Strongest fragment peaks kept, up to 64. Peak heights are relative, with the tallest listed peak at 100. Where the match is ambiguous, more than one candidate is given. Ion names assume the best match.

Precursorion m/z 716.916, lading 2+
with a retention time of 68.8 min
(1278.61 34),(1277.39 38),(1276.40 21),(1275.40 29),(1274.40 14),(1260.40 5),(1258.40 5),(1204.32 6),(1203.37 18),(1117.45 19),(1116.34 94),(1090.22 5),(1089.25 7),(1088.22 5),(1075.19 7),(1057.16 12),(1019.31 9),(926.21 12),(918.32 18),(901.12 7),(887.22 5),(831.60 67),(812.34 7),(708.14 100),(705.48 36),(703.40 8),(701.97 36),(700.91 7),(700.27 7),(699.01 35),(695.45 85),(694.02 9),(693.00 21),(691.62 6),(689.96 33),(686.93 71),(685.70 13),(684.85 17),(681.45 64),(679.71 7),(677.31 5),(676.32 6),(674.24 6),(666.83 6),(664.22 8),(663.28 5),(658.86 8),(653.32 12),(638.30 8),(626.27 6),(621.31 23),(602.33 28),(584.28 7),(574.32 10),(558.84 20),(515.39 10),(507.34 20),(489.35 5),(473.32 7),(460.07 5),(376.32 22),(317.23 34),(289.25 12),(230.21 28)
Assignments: p-H2O++ (708.14), y5 (831.60), b5-H2O (681.45), b1 (317.23), b4 (602.33), y3 (621.31), y1 (376.32), y2 (507.34), y8++ (558.84), a1 (289.25), a4 (574.32), b3 (515.39), b4-H2O (584.28), b6 (812.34), y2-H2O (489.35)
Putative IDs:
  (+229.16)-SPTSPLNMK(+229.16) (confidence 99%)
Theoretical neutral mass: 1431.8161 Da | Cleavages seen: 6 of 8 | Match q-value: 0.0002 | Source protein: SWI/SNF-related matrix-associated actin-dependent regulator of chromatin subfamily A member 1 (SMARCA1, P28370) | Organism: Homo sapiens | Precursor neutral mass: 1431.817 Da | Residues the ladder does not order: P2-T3, P5-L6

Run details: The material is from Homo sapiens. The digest was prepared with trypsin. Recorded with CID fragmentation (instrument: Orbitrap Fusion). Fragment m/z values are accurate only to about 0.5.